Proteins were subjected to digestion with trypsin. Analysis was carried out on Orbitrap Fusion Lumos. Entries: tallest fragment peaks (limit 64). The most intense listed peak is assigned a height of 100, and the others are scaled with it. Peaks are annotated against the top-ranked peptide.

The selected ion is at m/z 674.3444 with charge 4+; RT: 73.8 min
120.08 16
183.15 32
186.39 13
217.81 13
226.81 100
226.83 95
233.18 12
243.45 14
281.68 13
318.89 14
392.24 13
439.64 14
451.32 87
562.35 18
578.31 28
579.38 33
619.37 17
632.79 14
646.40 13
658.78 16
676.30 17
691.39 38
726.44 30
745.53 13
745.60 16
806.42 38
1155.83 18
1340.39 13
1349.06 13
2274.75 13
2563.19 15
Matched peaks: y1 +K(+304.21) = 451.32; y2 +Q = 579.38; y3 +F = 726.44; b1 +(+304.21)-S = 392.24; b3 +GE = 578.31; b4 +I = 691.39; b5 +D = 806.42; y2-NH3 = 562.35; y2-NH3^2 = 281.68; imm(F) = 120.08
Best candidate: (+304.21)-SGEIDM(+15.99)TNNSM(+15.99)PIELFQK(+304.21) (prob. 90%)
Mods: a TMTpro tag on the N-terminus, oxidation on M6, oxidation on M11 and a TMTpro tag on K18
Molecular formula: C103[13C]14H190N24[15N]4O39S2
Theoretical neutral mass: 2693.3537 Da
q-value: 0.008
Measured neutral mass: 2693.348 Da